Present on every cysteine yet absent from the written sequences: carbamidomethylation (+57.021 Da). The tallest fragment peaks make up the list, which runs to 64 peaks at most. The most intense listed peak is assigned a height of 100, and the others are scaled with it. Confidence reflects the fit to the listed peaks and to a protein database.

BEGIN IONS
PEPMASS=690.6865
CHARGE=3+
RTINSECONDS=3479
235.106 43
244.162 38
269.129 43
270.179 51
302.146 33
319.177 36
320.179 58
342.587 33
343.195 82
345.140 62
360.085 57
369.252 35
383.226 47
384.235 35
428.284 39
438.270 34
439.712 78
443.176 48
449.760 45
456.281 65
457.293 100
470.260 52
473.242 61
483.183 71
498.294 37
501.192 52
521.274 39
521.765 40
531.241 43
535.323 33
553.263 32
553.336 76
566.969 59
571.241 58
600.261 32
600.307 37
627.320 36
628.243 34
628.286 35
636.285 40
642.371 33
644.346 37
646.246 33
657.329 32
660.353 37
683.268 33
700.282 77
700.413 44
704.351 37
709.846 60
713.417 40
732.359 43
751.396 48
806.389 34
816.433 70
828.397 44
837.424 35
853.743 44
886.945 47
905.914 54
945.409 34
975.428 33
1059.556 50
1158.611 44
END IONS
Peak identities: [(443.176, "y4"), (571.241, "y5"), (700.282, "y6"), (343.195, "b3"), (456.281, "b4"), (553.336, "b5"), (700.413, "b6"), (1059.556, "b10"), (1158.611, "b11"), (438.270, "b4-H2O"), (535.323, "b5-H2O"), (270.179, "internal GVL"), (345.140, "internal EQS"), (369.252, "internal GVLV"), (470.260, "internal LVEQ")]
First choice: TIQLPFSQSGVLVEQSSSY, 0.99
Modifications: none | Monoisotopic mass: 2069.0317 Da | Precursor mass error: +2.9 ppm | Intensity explained: 27% | Cleavages seen: 9 of 18 | Neutral mass: 2069.038 Da | Peptide ends: one end was not made by the enzyme | Residues the ladder does not order: T1-Q3, S7-G10, L12-V13, S16-Y19

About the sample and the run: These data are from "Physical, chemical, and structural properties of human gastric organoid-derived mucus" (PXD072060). Organisms in this study: Homo sapiens and Sus scrofa domesticus. The protease used was trypsin. MS instrument: Bruker Daltonics timsTOF series.